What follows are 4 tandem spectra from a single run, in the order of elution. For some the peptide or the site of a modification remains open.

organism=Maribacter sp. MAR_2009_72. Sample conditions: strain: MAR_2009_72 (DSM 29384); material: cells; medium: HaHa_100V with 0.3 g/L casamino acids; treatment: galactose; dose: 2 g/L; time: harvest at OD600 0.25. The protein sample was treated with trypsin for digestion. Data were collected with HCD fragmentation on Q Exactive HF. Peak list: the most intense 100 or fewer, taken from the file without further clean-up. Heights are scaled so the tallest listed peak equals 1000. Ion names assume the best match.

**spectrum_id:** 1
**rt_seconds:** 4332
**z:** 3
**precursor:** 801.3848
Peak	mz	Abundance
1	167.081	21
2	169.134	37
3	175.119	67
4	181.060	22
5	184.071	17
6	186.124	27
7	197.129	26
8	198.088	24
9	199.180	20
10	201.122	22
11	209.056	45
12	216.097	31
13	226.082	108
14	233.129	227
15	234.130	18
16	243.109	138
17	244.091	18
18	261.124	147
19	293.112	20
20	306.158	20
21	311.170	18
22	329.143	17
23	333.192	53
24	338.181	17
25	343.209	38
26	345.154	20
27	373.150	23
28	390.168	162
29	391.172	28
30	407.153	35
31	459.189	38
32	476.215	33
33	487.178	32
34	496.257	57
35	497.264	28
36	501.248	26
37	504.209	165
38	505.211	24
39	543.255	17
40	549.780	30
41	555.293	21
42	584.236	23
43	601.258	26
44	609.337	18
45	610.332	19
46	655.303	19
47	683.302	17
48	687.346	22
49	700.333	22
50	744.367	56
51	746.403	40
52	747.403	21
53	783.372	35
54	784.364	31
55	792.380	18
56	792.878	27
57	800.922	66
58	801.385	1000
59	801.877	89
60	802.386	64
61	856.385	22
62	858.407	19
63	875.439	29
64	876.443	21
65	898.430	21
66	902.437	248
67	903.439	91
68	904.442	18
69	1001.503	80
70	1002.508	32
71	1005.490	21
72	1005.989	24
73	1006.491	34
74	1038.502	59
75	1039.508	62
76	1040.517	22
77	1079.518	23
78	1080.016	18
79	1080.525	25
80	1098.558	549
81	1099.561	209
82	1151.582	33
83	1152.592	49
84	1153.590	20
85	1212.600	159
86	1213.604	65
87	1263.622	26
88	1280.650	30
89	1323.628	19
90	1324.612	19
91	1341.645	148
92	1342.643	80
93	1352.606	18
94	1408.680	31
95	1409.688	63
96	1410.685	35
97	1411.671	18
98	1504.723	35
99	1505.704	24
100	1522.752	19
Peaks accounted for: 226.082 [b2-NH3], 243.109 [b2], 333.192 [y2], 373.150 [b3-NH3], 496.257 [y3], 497.264 [y3 iso1], 543.255 [int. LYEH], 609.337 [y4], 746.403 [y5], 747.403 [y5 iso1], 858.407 [y6-NH3], 875.439 [y6], 876.443 [y6 iso1], 898.430 [y14 2+], 1038.502 [y7], 1039.508 [y7 iso1], 1040.517 [y7 iso2], 1079.518 [y17 2+], 1080.016 [y17 2+ iso1], 1080.525 [y17 2+ iso2], 1151.582 [y8], 1152.592 [y8 iso1], 1153.590 [y8 iso2], 1263.622 [y9-NH3], 1280.650 [y9], 1409.688 [y10], 1410.685 [y10 iso1], 1504.723 [y11-H2O], 1505.704 [y11-NH3], 1522.752 [y11]
Proposed sequence: NQFSQADSIEQ(+0.98)LYEHIYWK picked at isotope +2
Certainty: probable, 85%
Alternatives: NQFSQADSIEQLYEHIYWK picked at isotope +3 [outside chance, 5%]
The extra dalton could be deamidation or an isotope peak.
Intensity explained: 19%
Bonds covered: 12 of 18

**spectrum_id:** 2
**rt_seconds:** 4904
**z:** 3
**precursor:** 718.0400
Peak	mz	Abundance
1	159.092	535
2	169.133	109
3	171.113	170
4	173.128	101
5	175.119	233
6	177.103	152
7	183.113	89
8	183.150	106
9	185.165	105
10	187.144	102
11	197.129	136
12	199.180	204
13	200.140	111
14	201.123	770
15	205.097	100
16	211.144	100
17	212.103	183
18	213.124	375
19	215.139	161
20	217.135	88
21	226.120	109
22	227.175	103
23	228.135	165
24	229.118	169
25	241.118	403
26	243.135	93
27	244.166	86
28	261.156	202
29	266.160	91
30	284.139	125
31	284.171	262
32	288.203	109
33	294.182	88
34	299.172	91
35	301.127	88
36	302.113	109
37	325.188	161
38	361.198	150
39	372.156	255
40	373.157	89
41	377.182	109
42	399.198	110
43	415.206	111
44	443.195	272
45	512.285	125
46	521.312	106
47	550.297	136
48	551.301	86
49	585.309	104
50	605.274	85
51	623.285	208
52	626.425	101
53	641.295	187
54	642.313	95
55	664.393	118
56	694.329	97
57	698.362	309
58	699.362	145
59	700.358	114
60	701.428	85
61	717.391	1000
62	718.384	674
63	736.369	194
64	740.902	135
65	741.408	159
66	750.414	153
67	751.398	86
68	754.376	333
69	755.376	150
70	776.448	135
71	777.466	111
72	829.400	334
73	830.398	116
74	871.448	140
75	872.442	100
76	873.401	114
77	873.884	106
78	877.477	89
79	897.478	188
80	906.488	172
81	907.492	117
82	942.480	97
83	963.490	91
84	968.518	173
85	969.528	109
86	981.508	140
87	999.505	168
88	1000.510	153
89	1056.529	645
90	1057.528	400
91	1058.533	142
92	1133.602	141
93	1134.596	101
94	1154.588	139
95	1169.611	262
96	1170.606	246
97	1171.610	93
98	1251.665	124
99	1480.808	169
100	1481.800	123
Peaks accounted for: 159.092 [immonium W], 201.123 [a2], 228.135 [int. LGG], 229.118 [b2], 266.160 [y2-H2O], 284.171 [y2], 399.198 [y3], 415.206 [y6 2+], 512.285 [y4], 585.309 [y10 2+], 641.295 [int. PEM(+15.99)GPI], 698.362 [y5], 699.362 [y5 iso1], 829.400 [y6], 830.398 [y6 iso1], 942.480 [y7], 999.505 [y8], 1000.510 [y8 iso1], 1056.529 [y9], 1057.528 [y9 iso1], 1058.533 [y9 iso2], 1169.611 [y10], 1170.606 [y10 iso1], 1171.610 [y10 iso2]
Proposed sequence: DIPEM(+15.99)GPILLGGLMWLDHK picked at isotope +1
Certainty: secure, 99%
Intensity explained: 32%
Bonds covered: 10 of 18

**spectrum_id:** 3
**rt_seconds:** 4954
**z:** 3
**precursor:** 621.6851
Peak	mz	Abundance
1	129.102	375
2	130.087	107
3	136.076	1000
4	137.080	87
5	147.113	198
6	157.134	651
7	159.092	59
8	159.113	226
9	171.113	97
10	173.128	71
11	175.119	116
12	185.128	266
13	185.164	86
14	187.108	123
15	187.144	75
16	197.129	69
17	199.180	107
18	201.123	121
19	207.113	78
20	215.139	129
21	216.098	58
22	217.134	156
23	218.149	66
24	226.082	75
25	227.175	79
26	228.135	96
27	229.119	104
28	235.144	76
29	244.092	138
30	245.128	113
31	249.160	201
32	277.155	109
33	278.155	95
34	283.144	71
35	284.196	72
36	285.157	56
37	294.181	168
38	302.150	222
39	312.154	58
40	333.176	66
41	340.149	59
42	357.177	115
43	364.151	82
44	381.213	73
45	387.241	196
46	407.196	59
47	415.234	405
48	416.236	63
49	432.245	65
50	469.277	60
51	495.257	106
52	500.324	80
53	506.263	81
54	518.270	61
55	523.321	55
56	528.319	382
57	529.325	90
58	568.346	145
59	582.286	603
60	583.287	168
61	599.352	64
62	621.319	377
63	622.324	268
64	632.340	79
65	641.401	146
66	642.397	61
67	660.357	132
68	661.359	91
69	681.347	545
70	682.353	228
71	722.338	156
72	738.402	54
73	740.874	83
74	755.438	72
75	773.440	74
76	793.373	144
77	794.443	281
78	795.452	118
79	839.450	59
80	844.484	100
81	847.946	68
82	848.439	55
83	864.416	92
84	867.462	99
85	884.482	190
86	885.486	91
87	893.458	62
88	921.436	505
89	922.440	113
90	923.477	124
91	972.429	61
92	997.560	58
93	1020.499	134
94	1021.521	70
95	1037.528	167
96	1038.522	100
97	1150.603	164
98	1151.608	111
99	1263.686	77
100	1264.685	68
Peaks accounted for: 129.102 [y1-H2O], 130.087 [y1-NH3], 147.113 [y1], 157.134 [a2], 185.128 [b2], 277.155 [y2-NH3], 284.196 [int. GLI], 294.181 [y2], 302.150 [int. PFG], 357.177 [int. LNE], 381.213 [y3], 415.234 [int. IPFG], 416.236 [int. IPFG iso1], 495.257 [y4], 528.319 [int. PFGLI], 529.325 [int. PFGLI iso1], 582.286 [y5], 583.287 [y5 iso1], 599.352 [b6], 632.340 [y11 2+], 641.401 [int. PFGLIL], 681.347 [y6], 682.353 [y6 iso1], 794.443 [y7], 795.452 [y7 iso1], 839.450 [y15 2+], 923.477 [y8], 1020.499 [y9-NH3], 1037.528 [y9], 1150.603 [y10], 1151.608 [y10 iso1], 1263.686 [y11], 1264.685 [y11 iso1]
Proposed sequence: AIPFGLILNELVSNSFK picked at isotope +1
Certainty: secure, 99%
Intensity explained: 45%
Bonds covered: 12 of 16

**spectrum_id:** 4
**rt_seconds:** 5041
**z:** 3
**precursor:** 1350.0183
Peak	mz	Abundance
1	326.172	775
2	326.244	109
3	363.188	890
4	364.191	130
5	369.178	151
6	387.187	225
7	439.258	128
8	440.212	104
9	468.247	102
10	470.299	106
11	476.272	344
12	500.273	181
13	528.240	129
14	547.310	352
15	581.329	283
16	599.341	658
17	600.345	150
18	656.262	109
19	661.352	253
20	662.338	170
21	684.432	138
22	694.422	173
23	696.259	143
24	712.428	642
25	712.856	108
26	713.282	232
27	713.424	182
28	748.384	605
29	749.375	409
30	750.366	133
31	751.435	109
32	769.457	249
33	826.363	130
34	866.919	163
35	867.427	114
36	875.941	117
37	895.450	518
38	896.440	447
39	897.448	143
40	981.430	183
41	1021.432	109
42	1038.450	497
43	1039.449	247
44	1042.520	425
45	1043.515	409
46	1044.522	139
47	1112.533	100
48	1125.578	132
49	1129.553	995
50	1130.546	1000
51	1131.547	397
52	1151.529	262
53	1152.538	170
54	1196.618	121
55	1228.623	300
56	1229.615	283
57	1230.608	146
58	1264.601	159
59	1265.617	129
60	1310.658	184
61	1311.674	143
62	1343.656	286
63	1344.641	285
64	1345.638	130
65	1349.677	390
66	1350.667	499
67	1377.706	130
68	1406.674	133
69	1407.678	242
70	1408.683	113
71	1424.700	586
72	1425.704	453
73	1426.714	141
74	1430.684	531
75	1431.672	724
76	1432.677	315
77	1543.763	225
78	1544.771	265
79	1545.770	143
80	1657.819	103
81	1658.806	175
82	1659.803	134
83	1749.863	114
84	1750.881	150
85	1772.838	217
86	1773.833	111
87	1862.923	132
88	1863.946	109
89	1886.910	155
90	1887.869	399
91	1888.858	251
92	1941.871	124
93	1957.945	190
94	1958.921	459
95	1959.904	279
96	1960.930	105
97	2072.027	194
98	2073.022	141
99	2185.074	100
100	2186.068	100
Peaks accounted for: 326.172 [int. PLD], 326.244 [b3], 363.188 [y3], 364.191 [y3 iso1], 387.187 [int. LGSE], 439.258 [int. PLDI], 440.212 [int. NPLD], 470.299 [b5], 476.272 [y4], 547.310 [y5], 581.329 [b6-H2O], 599.341 [b6], 600.345 [b6 iso1], 661.352 [y6], 684.432 [a7], 694.422 [b7-H2O], 712.428 [b7], 713.424 [b7 iso1], 748.384 [y7], 751.435 [b8-H2O], 895.450 [y8], 1042.520 [y9], 1043.515 [y9 iso1], 1044.522 [y9 iso2], 1112.533 [y10-NH3], 1125.578 [b12], 1129.553 [y10], 1130.546 [y10 iso1], 1131.547 [y10 iso2], 1196.618 [b13], 1228.623 [y11], 1310.658 [b14], 1343.656 [y12], 1349.677 [precursor 3+], 1407.678 [b15-NH3], 1408.683 [b15-NH3 iso1], 1424.700 [b15], 1425.704 [b15 iso1], 1426.714 [b15 iso2], 1430.684 [y13], 1543.763 [y14], 1544.771 [y14 iso1], 1545.770 [y14 iso2], 1658.806 [y15], 1659.803 [y15 iso1], 1749.863 [b18], 1750.881 [b18 iso1], 1772.838 [y16], 1773.833 [y16 iso1], 1887.869 [y17], 1888.858 [y17 iso1], 1941.871 [y18-NH3], 1958.921 [y18], 2185.074 [y20], 2186.068 [y20 iso1]
Proposed sequence: IVLGSEIGPSGDANNPLDILLADNN(+0.98)LSDVSFFSNAIDTK picked at isotope +1
Certainty: uncertain, 60%
Alternatives: IVLGSEIGPSGDANNPLDILLADN(+0.98)NLSDVSFFSNAIDTK picked at isotope +1 [outside chance, 25%]